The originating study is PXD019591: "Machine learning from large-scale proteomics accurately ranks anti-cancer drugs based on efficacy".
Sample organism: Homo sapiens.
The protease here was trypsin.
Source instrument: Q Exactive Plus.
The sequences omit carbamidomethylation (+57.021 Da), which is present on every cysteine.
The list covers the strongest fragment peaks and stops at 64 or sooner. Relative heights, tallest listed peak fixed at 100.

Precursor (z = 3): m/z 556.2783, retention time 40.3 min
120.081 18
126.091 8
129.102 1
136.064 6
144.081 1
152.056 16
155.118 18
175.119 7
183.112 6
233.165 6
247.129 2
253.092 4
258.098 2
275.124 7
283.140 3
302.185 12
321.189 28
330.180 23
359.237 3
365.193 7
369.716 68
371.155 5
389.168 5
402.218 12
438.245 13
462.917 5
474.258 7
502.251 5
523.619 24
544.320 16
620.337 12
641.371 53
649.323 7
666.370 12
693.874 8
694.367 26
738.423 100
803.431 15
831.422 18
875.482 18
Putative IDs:
  S(+79.97)LFINHHPPGQIAR (secure, 99%)
Formula: C72H112N23O21P
Precursor mass error: -0.6 ppm
Share of listed intensity explained: 79%
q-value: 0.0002
Species: Homo sapiens
Observed mass: 1665.813 Da
Order not fixed by the main ion series: S1-L2, I4-H6, G10-Q11, I12-A13
Peak identities: [(120.081, "immonium F"), (175.119, "y1"), (183.112, "b2-98"), (247.129, "internal HH-28"), (253.092, "a2"), (275.124, "internal HH"), (283.140, "internal PGQ"), (321.189, "y6^2+"), (330.180, "b3-98"), (359.237, "y3"), (365.193, "internal INH"), (369.716, "y7^2+"), (389.168, "internal NHH"), (438.245, "y8^2+"), (462.917, "y12^3+"), (502.251, "internal INHH"), (523.619, "precursor-98^3+"), (544.320, "y5"), (620.337, "y11^2+"), (641.371, "y6"), (693.874, "y12^2+"), (694.367, "b6-98"), (738.423, "y7"), (831.422, "b7-98"), (875.482, "y8")]